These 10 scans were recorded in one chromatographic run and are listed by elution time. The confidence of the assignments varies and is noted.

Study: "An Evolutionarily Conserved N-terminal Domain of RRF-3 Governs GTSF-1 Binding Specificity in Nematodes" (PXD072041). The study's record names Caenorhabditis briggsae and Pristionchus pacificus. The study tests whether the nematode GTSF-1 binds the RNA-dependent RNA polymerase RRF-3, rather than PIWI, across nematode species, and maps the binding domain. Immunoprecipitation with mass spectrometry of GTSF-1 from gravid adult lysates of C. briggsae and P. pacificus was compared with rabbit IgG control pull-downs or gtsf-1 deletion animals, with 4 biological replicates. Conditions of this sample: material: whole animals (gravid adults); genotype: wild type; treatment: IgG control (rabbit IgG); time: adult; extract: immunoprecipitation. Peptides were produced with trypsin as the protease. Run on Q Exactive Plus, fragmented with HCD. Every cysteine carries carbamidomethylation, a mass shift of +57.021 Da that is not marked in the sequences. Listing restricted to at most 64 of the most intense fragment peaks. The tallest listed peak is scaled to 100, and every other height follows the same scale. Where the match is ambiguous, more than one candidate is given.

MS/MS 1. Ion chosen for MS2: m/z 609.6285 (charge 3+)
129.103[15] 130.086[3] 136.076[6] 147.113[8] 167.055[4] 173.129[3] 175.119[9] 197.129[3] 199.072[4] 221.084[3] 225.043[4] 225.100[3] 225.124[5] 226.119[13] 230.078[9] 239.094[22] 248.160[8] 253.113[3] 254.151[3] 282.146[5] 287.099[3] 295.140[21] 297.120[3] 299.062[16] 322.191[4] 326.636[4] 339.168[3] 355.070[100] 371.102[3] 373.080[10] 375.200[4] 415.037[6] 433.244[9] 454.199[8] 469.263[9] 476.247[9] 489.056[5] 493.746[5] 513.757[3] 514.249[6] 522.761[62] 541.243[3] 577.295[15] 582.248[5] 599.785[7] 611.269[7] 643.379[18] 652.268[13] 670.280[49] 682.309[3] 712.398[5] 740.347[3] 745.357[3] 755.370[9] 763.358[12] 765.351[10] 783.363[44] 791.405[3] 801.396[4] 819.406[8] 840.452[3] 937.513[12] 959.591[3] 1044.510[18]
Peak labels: 522.761: y9^2+ | 670.280: b6 | 783.363: b7 | 643.379: y6 | 1044.510: y9 | 129.103: y1-18 | 652.268: b6-18 | 765.351: b7-18 | 755.370: a7 | 433.244: y4 | 454.199: b4 | 248.160: y2 | 147.113: y1 | 514.249: y9-17^2+ | 322.191: y6^2+ | 326.636: b6-18^2+ | 541.243: b5 | 513.757: y9-18^2+ | 130.086: y1-17 | 225.100: b2
Plausible peptides:
#1 HSQTSEIP[Oxidation]QCPLGQTK (confidence 65%)
#2 HSQTSEIPQCP[Oxidation]LGQTK (confidence 5%)
The peaks do not settle the modification site.

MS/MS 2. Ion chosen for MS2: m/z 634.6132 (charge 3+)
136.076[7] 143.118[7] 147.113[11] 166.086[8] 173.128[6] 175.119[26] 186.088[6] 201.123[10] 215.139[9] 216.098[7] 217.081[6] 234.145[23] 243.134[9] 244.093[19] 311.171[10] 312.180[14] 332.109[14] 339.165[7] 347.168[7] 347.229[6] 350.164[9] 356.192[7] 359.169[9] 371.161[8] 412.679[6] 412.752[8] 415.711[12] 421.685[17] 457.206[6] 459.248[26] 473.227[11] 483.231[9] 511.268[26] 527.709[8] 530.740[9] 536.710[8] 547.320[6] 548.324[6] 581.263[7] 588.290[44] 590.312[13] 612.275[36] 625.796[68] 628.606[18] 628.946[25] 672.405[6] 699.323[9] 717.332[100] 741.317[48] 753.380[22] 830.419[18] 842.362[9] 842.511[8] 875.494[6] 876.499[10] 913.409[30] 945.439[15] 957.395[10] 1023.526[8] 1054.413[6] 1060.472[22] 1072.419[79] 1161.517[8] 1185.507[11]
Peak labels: 717.332: y5 | 1072.419: b9 | 741.317: b6 | 588.290: y4 | 612.275: b5 | 175.119: y1 | 459.248: y3 | 628.946: parent-17^3+ | 1060.472: y8 | 244.093: internal NE | 628.606: parent-18^3+ | 830.419: y6 | 421.685: b7^2+ | 945.439: y7 | 332.109: internal TDD | 312.180: y2 | 415.711: y6^2+ | 1185.507: b10 | 473.227: y7^2+ | 957.395: b8 | 699.323: y5-18 | 350.164: y5-18^2+ | 359.169: y5^2+ | 243.134: internal IE | 530.740: y8^2+ | 483.231: b4 | 215.139: internal IE-28 | 842.362: b7 | 1161.517: y9 | 371.161: b6^2+ | 527.709: b9-18^2+ | 536.710: b9^2+ | 581.263: y9^2+ | 216.098: internal NE-28 | 217.081: internal TD | 412.679: b7-18^2+ | 1054.413: b9-18
Plausible peptides:
#1 [Delta:H(2)C(2)]-RADNEETDDIEEFHR (confidence 60%)

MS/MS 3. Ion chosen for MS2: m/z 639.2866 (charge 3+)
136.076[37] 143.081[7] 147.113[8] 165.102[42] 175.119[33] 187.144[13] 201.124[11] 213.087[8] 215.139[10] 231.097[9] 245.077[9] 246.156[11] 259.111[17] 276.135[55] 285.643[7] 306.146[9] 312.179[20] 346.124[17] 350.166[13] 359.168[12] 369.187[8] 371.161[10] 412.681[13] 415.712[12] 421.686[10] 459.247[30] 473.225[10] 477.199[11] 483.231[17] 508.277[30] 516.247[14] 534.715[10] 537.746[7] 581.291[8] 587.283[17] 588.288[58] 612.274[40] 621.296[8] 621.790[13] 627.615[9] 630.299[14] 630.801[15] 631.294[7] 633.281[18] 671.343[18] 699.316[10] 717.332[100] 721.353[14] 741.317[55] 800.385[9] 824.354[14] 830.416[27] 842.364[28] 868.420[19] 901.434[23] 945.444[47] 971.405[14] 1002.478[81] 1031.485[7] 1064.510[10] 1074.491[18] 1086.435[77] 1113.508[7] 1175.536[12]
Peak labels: 717.332: y5 | 1086.435: b9 | 588.288: y4 | 741.317: b6 | 945.444: y7 | 612.274: b5 | 175.119: y1 | 459.247: y3 | 842.364: b7 | 830.416: y6 | 312.179: y2 | 1074.491: y8 | 633.281: parent-18^3+ | 483.231: b4 | 346.124: internal TED | 824.354: b7-18 | 971.405: b8 | 412.681: b7-18^2+ | 350.166: y5-18^2+ | 415.712: y6^2+ | 1175.536: y9 | 359.168: y5^2+ | 477.199: b8-18^2+ | 421.686: b7^2+ | 473.225: y7^2+ | 534.715: b9-18^2+ | 371.161: b6^2+ | 699.316: y5-18 | 231.097: internal ET | 245.077: internal ED | 213.087: internal ET-18 | 369.187: b3 | 285.643: y4-18^2+ | 537.746: y8^2+
Plausible peptides:
#1 [Delta:H(2)C(2)]-RADNEETEDIEEFHR (confidence 75%)

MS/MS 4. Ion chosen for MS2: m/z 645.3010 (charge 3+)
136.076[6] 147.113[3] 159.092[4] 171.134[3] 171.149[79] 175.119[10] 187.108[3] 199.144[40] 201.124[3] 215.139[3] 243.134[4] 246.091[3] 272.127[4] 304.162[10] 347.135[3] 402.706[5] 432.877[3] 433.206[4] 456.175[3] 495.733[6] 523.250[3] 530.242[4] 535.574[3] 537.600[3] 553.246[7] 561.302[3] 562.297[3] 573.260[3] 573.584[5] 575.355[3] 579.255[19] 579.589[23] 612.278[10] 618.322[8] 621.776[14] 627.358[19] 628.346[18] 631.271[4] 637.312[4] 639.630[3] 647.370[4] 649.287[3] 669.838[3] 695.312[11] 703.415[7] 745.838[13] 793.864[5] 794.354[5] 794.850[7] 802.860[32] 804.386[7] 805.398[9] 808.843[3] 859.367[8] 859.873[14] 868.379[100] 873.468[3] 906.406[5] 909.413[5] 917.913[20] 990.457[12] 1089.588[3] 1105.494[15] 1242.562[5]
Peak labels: 868.379: y14^2+ | 171.149: a2 | 199.144: b2 | 802.860: y13^2+ | 579.589: y14^3+ M+1 | 917.913: y15^2+ | 579.255: y14^3+ | 1105.494: y9 | 859.873: y14-17^2+ | 621.776: y10^2+ | 745.838: y12^2+ | 990.457: y8 | 695.312: y11^2+ | 612.278: y15^3+ | 175.119: y1 | 304.162: y2 | 859.367: y14-18^2+ | 618.322: y5 | 553.246: y9^2+ | 804.386: y6 | 794.850: y13-17^2+ M+1 | 495.733: y8^2+ | 1242.562: y10 | 402.706: y6^2+ | 794.354: y13-17^2+ | 909.413: y15-17^2+ | 793.864: y13-18^2+ | 159.092: imm W | 433.206: y3 | 639.630: parent-17^3+ | 246.091: internal MN | 535.574: y13^3+ | 561.302: y4
Plausible peptides:
#1 VVMNTFHN[Deamidated]GEWGKEER (confidence 99%)

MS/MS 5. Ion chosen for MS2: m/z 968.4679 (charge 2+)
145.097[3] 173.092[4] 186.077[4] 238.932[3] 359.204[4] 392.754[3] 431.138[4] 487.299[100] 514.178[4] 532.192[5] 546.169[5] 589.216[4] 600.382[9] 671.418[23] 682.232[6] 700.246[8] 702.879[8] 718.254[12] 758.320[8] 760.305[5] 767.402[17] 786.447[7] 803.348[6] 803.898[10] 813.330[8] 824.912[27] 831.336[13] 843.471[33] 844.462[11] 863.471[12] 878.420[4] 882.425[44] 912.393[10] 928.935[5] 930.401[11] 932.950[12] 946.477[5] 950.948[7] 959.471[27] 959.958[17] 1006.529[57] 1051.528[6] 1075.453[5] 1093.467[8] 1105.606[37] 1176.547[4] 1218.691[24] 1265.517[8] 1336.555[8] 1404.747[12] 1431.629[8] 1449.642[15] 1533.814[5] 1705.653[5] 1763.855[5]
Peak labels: 487.299: y4 | 1006.529: y9 | 882.425: y16^2+ | 1105.606: y10 | 843.471: y8 | 959.471: parent-18^2+ | 824.912: y15^2+ | 1218.691: y11 | 671.418: y6 | 767.402: y14^2+ | 959.958: parent-17^2+ | 1449.642: b14 | 831.336: b8 | 932.950: y17^2+ | 1404.747: y13 | 718.254: b7 | 930.401: b9 | 912.393: b9-18 | 600.382: y5 | 1093.467: b10 | 702.879: y13^2+ | 1265.517: b12 | 813.330: b8-18 | 1336.555: b13 | 1431.629: b14-18 | 700.246: b7-18 | 786.447: y7 | 803.348: a8 | 532.192: b5 | 1763.855: y16 | 1075.453: b10-18 | 514.178: b5-18 | 431.138: internal DEGE | 173.092: b2 | 589.216: b6 | 145.097: a2
Plausible peptides:
#1 ATN[Deamidated]DEGEIVYGDAIPSRK (confidence 99%)

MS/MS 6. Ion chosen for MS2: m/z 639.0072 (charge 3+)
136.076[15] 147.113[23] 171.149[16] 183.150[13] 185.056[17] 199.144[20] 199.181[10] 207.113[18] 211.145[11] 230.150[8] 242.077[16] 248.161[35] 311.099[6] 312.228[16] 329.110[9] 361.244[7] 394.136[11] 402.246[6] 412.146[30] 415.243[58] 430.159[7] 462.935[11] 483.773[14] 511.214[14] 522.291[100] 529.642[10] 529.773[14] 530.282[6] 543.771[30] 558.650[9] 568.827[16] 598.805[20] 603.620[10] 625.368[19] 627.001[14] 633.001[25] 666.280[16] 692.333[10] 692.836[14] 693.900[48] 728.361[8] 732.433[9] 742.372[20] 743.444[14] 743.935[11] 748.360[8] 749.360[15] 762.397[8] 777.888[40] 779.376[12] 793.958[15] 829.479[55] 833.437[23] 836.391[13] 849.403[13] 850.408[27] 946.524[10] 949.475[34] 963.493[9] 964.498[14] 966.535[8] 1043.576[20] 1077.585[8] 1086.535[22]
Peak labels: 415.243: y8^2+ | 829.479: y8 | 693.900: y13^2+ | 777.888: b16^2+ | 248.161: y2 | 949.475: b10 | 543.771: b11^2+ | 412.146: b5-18 | 633.001: parent-18^3+ | 147.113: y1 | 1086.535: b11 | 742.372: b15^2+ | 625.368: y12^2+ | 185.056: b2 | 666.280: b7 | 242.077: b3 | 568.827: y11^2+ | 793.958: y15^2+ | 483.773: y9^2+ | 692.836: b14^2+ | 511.214: b6-18 | 836.391: b9 | 779.376: b8 | 558.650: y16^3+ | 329.110: b4 | 732.433: y7 | 230.150: y2-18 | 966.535: y9 | 430.159: b5 | 361.244: y3 | 311.099: b4-18
Plausible peptides:
#1 SN[Ammonia-loss]GSTVHIGIHPSNVAITK (confidence 75%)

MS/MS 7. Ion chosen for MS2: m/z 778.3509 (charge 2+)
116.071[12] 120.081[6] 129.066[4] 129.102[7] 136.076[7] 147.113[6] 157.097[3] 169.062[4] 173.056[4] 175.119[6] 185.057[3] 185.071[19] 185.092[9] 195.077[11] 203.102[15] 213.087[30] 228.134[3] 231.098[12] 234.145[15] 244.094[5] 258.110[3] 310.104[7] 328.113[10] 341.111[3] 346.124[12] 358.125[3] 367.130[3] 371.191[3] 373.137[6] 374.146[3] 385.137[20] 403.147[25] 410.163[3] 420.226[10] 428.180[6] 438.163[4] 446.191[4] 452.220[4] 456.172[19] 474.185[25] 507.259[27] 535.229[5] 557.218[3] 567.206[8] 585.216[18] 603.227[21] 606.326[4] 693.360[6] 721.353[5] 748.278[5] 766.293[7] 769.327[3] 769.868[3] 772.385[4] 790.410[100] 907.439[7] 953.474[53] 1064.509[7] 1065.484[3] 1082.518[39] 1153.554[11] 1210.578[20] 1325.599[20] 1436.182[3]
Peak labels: 790.410: y7 | 953.474: y8 | 1082.518: y9 | 213.087: b2-18 | 507.259: y4 | 474.185: b5 | 403.147: b4 | 603.227: b6 | 385.137: b4-18 | 1210.578: y11 | 1325.599: y12 | 456.172: b5-18 | 585.216: b6-18 | 234.145: y2 | 203.102: a2 | 346.124: b3 | 116.071: a1 | 231.098: b2 | 1153.554: y10 | 420.226: y3 | 328.113: b3-18 | 185.092: internal PS | 1064.509: y9-18 | 136.076: imm Y | 766.293: b7 | 129.102: y1-18 | 147.113: y1 | 373.137: internal DGAE | 693.360: y6 | 748.278: b7-18 | 244.094: internal DGA | 173.056: internal DG | 129.066: internal GA | 606.326: y5 | 446.191: a5 | 371.191: internal PSVS | 258.110: internal GAE | 157.097: internal PS-28 | 1065.484: y9-17
Plausible peptides:
#1 [Acetyl]-TSDGAEYPSVSWSK (confidence 75%)

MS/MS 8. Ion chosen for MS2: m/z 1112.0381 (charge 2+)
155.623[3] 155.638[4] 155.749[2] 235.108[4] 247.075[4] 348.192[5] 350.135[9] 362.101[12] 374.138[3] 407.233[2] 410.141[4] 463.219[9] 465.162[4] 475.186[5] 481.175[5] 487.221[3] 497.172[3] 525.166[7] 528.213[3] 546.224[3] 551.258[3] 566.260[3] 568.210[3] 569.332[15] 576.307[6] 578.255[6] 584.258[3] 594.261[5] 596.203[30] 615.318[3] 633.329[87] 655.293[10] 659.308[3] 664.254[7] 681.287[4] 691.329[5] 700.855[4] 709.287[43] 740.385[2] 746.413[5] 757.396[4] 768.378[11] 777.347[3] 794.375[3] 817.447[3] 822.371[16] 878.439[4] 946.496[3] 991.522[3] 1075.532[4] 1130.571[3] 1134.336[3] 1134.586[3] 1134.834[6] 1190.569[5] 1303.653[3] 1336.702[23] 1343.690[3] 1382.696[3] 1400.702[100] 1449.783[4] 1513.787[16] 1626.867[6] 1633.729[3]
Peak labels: 1400.702: y12 | 633.329: y5 | 709.287: b6 | 596.203: b5 | 1336.702: y12-64 | 822.371: b7 | 1513.787: y13 | 569.332: y5-64 | 362.101: b3 | 655.293: internal PIDEEA | 350.135: internal DYA | 463.219: internal DYAL | 525.166: b4 | 1626.867: y14 | 481.175: internal MDYA | 348.192: internal YAL | 1190.569: y10 | 746.413: y6 | 700.855: y12^2+ | 1075.532: y9 | 235.108: internal YA | 757.396: y13^2+ | 1449.783: y13-64 | 410.141: internal MDY | 247.075: b2 | 794.375: a7 | 487.221: internal IPEM[Oxidation] | 374.138: internal PEM[Oxidation] | 946.496: y8 | 584.258: internal PIDEE | 1382.696: y12-18 | 497.172: a4 | 1303.653: y11 | 568.210: a5 | 817.447: y7 | 615.318: y5-18 | 407.233: y3
Plausible peptides:
#1 DMDYALLPIDEEAIPEM[Oxidation]IK picked at isotope +1 (confidence 98%)

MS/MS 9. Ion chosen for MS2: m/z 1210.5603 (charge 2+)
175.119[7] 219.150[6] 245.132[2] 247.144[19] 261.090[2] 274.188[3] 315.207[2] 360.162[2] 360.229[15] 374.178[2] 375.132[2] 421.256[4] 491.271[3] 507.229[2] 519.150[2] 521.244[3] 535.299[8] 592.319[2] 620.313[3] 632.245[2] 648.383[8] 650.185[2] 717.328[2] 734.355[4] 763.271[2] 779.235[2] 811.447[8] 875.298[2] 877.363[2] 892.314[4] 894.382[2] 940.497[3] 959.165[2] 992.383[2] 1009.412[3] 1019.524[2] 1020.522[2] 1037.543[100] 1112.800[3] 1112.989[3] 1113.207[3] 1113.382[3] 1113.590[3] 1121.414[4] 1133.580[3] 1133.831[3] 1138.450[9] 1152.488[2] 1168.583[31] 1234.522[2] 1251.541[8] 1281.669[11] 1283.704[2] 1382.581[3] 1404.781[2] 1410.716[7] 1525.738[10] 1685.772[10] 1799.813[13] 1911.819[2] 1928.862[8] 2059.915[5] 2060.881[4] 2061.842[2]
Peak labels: 1037.543: y8 | 1168.583: y9 | 247.144: b2 | 360.229: b3 | 1799.813: y14 | 1281.669: y10 | 1525.738: y12 | 1685.772: y13 | 1138.450: b9 | 535.299: y4 | 1251.541: b10 | 648.383: y5 | 811.447: y6 | 1928.862: y15 | 175.119: y1 | 1410.716: y11 | 219.150: a2 | 421.256: y3 | 734.355: b6 | 620.313: b5 | 274.188: y2 | 1009.412: b8 | 1382.581: b11 | 521.244: internal FIME | 491.271: b4 | 940.497: y7 | 1020.522: y8-17 | 894.382: b7 | 1234.522: b10-17 | 519.150: internal ENCD | 374.178: internal IME | 375.132: internal MEN | 261.090: internal ME | 245.132: internal IM | 717.328: b6-17 | 1019.524: y8-18 | 992.383: b8-17 | 877.363: b7-17 | 1911.819: y15-17 | 592.319: a5
Plausible peptides:
#1 VFIMENCDELMPEYLNFVR picked at isotope +1 (confidence 99%)

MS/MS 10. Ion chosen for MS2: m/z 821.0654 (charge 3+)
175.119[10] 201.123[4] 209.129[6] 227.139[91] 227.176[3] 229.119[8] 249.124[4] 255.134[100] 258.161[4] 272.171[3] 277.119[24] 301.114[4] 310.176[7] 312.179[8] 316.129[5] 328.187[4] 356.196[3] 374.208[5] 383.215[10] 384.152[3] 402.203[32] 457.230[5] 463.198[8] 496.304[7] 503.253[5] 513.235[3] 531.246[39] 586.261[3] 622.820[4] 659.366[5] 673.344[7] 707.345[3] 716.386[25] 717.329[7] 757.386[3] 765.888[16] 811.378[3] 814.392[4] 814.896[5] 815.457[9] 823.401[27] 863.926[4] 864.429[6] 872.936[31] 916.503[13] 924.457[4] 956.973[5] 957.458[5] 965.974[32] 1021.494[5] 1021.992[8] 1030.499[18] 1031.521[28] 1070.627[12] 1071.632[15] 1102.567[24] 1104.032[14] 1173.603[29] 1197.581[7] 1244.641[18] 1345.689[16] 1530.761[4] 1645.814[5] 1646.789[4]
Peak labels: 255.134: b2 | 227.139: a2 | 531.246: b4 | 965.974: y18^2+ | 402.203: b3 | 872.936: y17^2+ | 1173.603: y11 | 1031.521: y9 | 823.401: y16^2+ | 716.386: y6 | 1102.567: y10 | 277.119: internal FE | 1030.499: y19^2+ | 1244.641: y12 | 1345.689: y13 | 765.888: y15^2+ | 1104.032: y20^2+ | 916.503: y8 | 175.119: y1 | 383.215: y3 | 815.457: y7 | 312.179: y2 | 463.198: internal FEW | 1021.992: y19-17^2+ | 496.304: y4 | 717.329: b5 | 673.344: y13^2+ | 864.429: y17-17^2+ | 957.458: y18-17^2+ | 659.366: y5 | 1021.494: y19-18^2+ | 374.208: a3 | 814.896: y16-17^2+ | 503.253: a4 | 956.973: y18-18^2+ | 316.129: internal EW | 622.820: y12^2+ | 201.123: internal TV | 301.114: internal DGQ | 1530.761: y15 | 814.392: y16-18^2+ | 863.926: y17-18^2+ | 249.124: internal FE-28 | 513.235: b4-18
Plausible peptides:
#1 [Delta:H(2)C(2)]-DLFEWVDGQTAAADTVGYLAHR (confidence 85%)